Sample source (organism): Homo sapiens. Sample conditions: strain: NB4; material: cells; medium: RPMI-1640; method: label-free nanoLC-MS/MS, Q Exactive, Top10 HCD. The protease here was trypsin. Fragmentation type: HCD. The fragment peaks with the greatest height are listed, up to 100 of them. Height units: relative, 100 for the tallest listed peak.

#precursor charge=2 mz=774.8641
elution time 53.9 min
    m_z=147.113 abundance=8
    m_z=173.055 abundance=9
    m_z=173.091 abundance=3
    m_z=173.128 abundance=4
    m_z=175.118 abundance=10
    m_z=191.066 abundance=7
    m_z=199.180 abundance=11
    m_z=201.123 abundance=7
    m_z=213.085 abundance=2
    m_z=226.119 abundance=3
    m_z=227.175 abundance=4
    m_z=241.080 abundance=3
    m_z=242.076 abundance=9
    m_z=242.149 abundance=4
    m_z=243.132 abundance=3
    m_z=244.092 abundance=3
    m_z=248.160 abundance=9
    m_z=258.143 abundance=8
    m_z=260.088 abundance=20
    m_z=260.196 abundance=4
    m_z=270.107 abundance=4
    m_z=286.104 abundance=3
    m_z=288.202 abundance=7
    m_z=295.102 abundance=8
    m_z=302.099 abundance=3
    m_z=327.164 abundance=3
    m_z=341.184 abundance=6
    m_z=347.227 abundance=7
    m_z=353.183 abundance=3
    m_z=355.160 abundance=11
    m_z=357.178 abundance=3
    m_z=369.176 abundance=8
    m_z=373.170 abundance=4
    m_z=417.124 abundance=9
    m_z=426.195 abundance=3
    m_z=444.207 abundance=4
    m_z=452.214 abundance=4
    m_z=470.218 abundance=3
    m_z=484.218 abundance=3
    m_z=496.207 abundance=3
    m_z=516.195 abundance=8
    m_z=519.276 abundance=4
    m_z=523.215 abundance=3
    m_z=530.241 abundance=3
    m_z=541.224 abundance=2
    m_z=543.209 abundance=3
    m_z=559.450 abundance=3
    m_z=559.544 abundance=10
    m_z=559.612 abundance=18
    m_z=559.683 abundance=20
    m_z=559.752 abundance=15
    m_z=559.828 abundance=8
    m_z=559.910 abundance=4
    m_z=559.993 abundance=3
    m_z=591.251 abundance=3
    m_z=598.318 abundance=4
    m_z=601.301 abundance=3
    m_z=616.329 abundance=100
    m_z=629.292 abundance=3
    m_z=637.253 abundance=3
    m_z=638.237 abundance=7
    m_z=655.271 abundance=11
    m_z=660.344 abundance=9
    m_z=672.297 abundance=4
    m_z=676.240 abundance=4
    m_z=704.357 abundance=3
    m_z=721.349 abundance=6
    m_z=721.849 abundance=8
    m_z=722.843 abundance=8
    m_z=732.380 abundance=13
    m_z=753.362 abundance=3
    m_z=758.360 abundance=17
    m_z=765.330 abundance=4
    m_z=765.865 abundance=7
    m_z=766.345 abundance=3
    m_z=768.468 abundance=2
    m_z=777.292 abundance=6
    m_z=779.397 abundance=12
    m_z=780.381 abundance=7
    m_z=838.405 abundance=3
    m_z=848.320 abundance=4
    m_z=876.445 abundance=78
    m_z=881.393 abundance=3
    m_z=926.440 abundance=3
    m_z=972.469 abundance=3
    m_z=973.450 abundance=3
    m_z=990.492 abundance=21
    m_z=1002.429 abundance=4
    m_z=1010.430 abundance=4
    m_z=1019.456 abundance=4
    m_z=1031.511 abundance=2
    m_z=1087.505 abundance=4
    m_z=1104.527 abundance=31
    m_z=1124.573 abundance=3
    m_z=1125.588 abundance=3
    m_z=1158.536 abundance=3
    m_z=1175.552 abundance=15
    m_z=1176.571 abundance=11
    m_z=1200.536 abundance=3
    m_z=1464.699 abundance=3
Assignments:
ion	m/z
y1	147.11
y2	248.16
y3	347.23
y5	519.28
y6	616.33
y7	779.40
y8	876.45
y9	990.49
y10	1104.53
y11	1175.55
b2	173.06
b3	260.09
b4	373.17
b5	444.21
b7	672.30
y6-H2O	598.32
y9-H2O	972.47
y9-NH3	973.45
y10-NH3	1087.51
y11-NH3	1158.54
b3-H2O	242.08
b4-H2O	355.16
b5-H2O	426.20
b6-NH3	541.22
b7-NH3	655.27
p-NH3^2	765.87
int SL-CO	173.13
int SL	201.12
int GSL	258.14
int PGD	270.11
int PGDV	369.18
int PYPGDV	629.29
Ranking:
1. DGSLANNPYPGDVTK picked at isotope +1, probability 90%
PTMs: none | Theoretical neutral mass: 1546.7264 Da | Matched intensity: 53% | Bond coverage: 12 of 14 | Organism: Homo sapiens | Measured neutral mass: 1547.714 Da (M+1 peak) | Order not shown by the fragments: D1-G2, G11-D12